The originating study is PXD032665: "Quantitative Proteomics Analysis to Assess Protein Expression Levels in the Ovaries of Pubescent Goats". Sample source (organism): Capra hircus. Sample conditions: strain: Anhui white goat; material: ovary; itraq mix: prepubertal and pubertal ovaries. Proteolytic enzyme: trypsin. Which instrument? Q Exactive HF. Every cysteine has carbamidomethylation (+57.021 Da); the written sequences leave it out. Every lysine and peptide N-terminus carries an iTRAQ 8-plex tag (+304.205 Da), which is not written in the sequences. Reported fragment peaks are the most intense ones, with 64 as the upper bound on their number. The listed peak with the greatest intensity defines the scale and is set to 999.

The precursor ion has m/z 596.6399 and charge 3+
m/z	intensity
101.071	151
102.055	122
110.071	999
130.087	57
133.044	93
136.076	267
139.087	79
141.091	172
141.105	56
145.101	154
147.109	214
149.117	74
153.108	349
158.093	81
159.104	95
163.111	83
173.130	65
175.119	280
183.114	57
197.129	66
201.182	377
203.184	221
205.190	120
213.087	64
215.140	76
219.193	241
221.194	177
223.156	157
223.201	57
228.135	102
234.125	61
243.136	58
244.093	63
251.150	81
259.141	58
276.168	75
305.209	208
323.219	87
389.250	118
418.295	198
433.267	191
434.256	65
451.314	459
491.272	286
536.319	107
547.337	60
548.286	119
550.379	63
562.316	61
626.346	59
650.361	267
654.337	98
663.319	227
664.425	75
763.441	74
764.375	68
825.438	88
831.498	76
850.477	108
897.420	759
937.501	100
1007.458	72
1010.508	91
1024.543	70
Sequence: QDDTSSSINFLTR (prob. 99%)
Chemical formula: C68[13C]7H122N21[15N]O28 | Theoretical neutral mass: 1786.9004 Da | Share of listed intensity explained: 21% | From protein: DNA polymerase (POLB, A0A452DP61) | Organism: Capra hircus | Measured neutral mass: 1786.898 Da | Stretches of unproven order: none
Peak labels: 175.119 y1, 650.361 y5, 663.319 b3, 433.267 b1, 101.071 immonium Q, 389.250 y3, 850.477 y7, 536.319 y4, 937.501 y8, 158.093 y1-NH3, 276.168 y2, 763.441 y6, 1007.458 b7-H2O, 1024.543 y9, 764.375 b4, 259.141 y2-NH3